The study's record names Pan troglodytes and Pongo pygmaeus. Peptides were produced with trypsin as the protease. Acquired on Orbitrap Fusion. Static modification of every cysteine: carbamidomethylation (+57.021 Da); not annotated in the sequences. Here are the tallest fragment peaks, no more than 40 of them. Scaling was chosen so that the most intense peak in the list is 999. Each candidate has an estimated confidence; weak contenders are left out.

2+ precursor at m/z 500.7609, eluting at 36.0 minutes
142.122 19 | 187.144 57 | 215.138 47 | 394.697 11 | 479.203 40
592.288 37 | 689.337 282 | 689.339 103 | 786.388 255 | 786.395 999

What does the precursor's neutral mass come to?
The value is 999.507 Da, the product of (m/z − 1.00728) and 2.

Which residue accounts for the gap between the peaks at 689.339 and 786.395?
The two peaks differ by 97.056; this matches proline (P), residue mass 97.053.

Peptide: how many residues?
It contains 9 residues.

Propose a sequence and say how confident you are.
1. ITPPISCGR	very high, 99%

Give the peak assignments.
y4 at 479.203, y5 at 592.288, y6 at 689.339, y7 at 786.395, b2 at 215.138, a2 at 187.144